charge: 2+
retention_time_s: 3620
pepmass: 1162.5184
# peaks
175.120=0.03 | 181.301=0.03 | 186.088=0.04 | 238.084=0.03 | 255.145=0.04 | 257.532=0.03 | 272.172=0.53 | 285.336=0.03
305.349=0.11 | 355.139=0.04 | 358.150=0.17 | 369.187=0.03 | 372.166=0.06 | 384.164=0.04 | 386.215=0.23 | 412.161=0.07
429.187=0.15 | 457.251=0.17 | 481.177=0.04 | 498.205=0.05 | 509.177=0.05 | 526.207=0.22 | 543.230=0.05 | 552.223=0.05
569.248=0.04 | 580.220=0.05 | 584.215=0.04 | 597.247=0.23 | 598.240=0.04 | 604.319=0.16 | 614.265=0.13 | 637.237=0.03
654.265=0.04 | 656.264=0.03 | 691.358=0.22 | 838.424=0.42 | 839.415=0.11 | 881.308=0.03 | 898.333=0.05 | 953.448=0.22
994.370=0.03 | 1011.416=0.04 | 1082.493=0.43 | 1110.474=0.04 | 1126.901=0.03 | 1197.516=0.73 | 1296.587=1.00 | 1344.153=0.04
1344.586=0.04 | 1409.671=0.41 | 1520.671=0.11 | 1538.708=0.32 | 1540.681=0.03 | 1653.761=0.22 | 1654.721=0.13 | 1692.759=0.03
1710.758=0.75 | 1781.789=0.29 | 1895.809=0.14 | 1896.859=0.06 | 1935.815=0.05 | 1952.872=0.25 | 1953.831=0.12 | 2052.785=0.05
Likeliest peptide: ANWGNAGDEIVDEDFSFANPR [98%]
Share of listed intensity explained: 85%; Source protein: Hyaluronan/mRNA-binding protein domain-containing protein (BJF96_g7275, A0AA44WDG0); Location: 70-90; Measured neutral mass: 2323.022 Da; Residues the ladder does not order: A1-N2
What each peak is: {"y1": 175.120, "b2": 186.088, "y2-17": 255.145, "y2": 272.172, "b3-17": 355.139, "internal NWG": 358.150, "y3-17": 369.187, "b3": 372.166, "y3": 386.215, "b4-17": 412.161, "b4": 429.187, "y4": 457.251, "b5-17": 526.207, "b5": 543.230, "b6-17": 597.247, "y5": 604.319, "b6": 614.265, "b7-17": 654.265, "y6": 691.358, "y7": 838.424, "b9-17": 898.333, "y8": 953.448, "b10-17": 1011.416, "y9": 1082.493, "b11-17": 1110.474, "y10": 1197.516, "y11": 1296.587, "y12": 1409.671, "y13": 1538.708, "y14": 1653.761, "y15-18": 1692.759, "y15": 1710.758, "y16": 1781.789, "y17": 1895.809, "y18-17": 1935.815, "y18": 1952.872}

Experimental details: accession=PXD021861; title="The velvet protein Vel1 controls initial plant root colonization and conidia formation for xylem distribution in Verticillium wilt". Sample origin: Verticillium dahliae JR2. Experimental condition: strain: JR2; material: vegetative mycelium; medium: potato dextrose medium; time: 72 h growth; extract: GFP-Trap affinity pull-down eluate. The proteins were cleaved with trypsin. MS instrument: Q Exactive HF | fragmentation: HCD.